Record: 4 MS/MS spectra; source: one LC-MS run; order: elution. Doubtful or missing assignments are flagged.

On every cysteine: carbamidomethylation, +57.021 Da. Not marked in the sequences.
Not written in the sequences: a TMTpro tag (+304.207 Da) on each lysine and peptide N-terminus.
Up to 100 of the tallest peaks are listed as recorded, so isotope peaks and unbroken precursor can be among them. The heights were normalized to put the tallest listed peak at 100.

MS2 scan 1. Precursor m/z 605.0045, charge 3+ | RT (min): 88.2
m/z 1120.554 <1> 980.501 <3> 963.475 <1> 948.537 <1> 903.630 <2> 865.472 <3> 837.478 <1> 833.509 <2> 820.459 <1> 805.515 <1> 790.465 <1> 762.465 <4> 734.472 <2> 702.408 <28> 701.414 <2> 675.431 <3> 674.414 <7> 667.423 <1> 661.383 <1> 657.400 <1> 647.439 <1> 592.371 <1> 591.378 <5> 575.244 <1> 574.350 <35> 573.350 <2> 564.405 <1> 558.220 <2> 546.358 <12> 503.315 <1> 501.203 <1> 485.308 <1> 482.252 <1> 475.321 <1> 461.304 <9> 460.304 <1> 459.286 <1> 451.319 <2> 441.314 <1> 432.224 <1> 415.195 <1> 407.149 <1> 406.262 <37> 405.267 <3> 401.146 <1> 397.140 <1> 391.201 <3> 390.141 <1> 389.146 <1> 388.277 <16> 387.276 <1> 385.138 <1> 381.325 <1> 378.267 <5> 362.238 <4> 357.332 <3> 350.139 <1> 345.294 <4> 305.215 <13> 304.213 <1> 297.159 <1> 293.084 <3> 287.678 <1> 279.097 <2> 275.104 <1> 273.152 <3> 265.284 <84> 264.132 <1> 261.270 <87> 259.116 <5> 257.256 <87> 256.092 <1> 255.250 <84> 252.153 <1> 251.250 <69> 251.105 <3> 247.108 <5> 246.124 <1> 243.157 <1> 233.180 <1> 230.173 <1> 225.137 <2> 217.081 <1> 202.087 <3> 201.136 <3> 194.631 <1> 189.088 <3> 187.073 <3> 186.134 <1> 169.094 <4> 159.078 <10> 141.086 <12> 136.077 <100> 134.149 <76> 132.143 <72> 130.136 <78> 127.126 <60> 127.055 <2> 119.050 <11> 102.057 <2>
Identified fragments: 127.13 = reporter ion, 130.14 = reporter ion, 132.14 = reporter ion, 134.15 = reporter ion, 136.08 = imm. Y, 305.22 = whole tag, 378.27 = a1, 406.26 = b1, 451.32 = y1, 475.32 = a2, 485.31 = b2-18, 503.32 = b2, 546.36 = a3, 564.41 = y2, 574.35 = b3, 575.24 = internal PAQYD, 674.41 = a4, 675.43 = y3, 702.41 = b4, 762.47 = y4, 833.51 = y5, 837.48 = a5, 865.47 = b5, 948.54 = y6, 963.48 = b6-17, 980.50 = b6, 1120.55 = b8-18
Peptide call: TPAQYDASE(-h2o)LK
P(correct): 45%
Next best: TPAQYDAS(-h2o)ELK, probability 40%
The doubt is over which residue is modified.
Observed mass: 1811.992 Da

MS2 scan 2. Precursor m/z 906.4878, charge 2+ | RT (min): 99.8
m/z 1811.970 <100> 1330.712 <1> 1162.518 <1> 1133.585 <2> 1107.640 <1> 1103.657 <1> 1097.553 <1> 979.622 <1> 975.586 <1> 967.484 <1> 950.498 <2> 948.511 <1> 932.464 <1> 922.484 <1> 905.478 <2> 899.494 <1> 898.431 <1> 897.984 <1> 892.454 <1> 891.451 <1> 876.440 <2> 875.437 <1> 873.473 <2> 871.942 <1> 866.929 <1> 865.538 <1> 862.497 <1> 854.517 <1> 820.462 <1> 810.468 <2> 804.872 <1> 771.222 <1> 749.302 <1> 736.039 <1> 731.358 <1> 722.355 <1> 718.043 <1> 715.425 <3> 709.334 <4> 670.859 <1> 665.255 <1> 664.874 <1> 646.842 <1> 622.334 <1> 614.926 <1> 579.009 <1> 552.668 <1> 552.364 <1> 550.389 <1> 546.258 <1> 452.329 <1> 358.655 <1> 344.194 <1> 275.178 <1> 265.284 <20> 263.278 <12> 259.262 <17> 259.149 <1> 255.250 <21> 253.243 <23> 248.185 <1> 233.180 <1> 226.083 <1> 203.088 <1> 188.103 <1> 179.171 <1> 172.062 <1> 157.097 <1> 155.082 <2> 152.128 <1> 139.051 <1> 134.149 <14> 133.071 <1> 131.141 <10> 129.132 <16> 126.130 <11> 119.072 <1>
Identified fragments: 126.13 = reporter ion, 129.13 = reporter ion, 131.14 = reporter ion, 134.15 = reporter ion, 552.36 = y2, 709.33 = b4, 715.43 = y3, 862.50 = y4, 897.98 = precursor-17^2, 932.46 = b6-18, 975.59 = y5, 1097.55 = b7, 1103.66 = y6, 1811.97 = precursor
Peptide call: SDSDQLFYTK
P(correct): 60%
Next best: -
Observed mass: 1810.961 Da

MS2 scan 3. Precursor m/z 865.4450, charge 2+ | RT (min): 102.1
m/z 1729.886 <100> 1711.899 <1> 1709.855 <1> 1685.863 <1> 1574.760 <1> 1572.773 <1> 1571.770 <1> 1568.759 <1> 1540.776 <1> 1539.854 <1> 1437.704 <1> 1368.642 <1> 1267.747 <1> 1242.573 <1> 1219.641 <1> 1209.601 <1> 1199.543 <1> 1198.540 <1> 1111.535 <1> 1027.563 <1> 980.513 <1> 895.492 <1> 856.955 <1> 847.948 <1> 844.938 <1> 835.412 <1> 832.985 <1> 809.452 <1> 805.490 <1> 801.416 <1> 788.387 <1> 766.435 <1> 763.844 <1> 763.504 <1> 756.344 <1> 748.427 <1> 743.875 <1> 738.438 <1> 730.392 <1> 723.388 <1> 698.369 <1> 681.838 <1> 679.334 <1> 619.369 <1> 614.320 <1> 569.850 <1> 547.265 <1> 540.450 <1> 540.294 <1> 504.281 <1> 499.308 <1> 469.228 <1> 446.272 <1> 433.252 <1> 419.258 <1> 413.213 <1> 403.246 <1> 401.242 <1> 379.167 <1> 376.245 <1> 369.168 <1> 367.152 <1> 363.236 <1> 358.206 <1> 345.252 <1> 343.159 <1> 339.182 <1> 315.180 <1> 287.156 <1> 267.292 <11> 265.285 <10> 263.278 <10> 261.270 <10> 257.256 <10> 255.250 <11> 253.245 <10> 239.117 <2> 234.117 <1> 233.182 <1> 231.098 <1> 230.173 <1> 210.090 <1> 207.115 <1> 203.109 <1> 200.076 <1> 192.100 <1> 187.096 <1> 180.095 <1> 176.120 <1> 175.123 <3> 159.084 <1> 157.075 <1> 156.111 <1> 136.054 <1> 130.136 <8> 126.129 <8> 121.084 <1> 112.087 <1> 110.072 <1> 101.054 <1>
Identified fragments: 112.09 = imm. R-17, 126.13 = reporter ion, 130.14 = reporter ion, 358.21 = y3-17, 401.24 = b2-18, 419.26 = b2, 504.28 = y4, 547.27 = y9-18^2, 619.37 = b4, 748.43 = b5-18, 766.44 = b5, 835.41 = y7, 895.49 = b6, 1111.54 = y9, 1198.54 = y10, 1199.54 = y10 M+1, 1368.64 = y12, 1729.89 = precursor
Peptide call: GGLSFETTEESLR
P(correct): 60%
Next best: -
Observed mass: 1728.875 Da

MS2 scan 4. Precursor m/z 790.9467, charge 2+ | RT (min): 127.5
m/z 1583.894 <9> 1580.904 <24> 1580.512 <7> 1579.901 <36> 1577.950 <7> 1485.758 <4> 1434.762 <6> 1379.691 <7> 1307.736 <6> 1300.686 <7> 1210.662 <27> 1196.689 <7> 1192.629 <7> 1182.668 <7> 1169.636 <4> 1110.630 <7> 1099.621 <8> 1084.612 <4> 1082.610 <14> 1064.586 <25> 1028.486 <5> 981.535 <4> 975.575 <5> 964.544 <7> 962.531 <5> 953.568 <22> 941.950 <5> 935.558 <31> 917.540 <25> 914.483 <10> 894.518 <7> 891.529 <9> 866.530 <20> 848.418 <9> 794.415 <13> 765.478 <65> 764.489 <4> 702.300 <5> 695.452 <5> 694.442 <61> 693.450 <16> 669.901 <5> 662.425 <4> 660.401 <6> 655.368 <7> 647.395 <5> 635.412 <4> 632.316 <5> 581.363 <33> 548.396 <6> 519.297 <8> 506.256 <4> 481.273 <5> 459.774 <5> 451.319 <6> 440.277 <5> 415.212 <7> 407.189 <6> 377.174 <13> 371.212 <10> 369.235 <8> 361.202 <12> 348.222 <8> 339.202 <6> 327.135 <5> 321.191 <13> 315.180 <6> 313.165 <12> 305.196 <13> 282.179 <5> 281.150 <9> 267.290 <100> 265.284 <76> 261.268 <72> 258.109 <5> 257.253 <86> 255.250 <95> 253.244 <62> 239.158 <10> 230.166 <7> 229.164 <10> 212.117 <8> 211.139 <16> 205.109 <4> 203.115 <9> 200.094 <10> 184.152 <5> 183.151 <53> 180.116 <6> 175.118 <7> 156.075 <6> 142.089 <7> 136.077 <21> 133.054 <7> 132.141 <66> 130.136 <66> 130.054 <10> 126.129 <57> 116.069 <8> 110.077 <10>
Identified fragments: 126.13 = reporter ion, 130.14 = reporter ion, 132.14 = reporter ion, 136.08 = imm. Y, 282.18 = internal PIA, 339.20 = internal QPI, 440.28 = a1, 581.36 = b2, 694.44 = b3, 765.48 = b4, 866.53 = b5, 935.56 = b6-18, 953.57 = b6, 1064.59 = b7-18, 1082.61 = b7, 1182.67 = a8, 1210.66 = b8, 1307.74 = b9
Peptide call: YLIATSEQPIAA
P(correct): 99%
Next best: -
Mass error: +0.4 ppm; Share of listed intensity explained: 32%; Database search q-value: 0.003; Observed mass: 1579.879 Da; Cleavage: one end was not made by the enzyme

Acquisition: The material is from Cricetulus griseus. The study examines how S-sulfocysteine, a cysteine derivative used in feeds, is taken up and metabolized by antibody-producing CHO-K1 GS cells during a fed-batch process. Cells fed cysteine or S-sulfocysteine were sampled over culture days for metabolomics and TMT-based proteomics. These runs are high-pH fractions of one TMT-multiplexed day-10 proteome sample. Sample conditions: run type: fraction series; strain: CHO-K1 GS; material: cells; extract: tryptic peptides, high pH reversed-phase fraction; fraction: fraction 2. The peptides come from proteins digested with trypsin. MS/MS acquired on timsTOF Pro.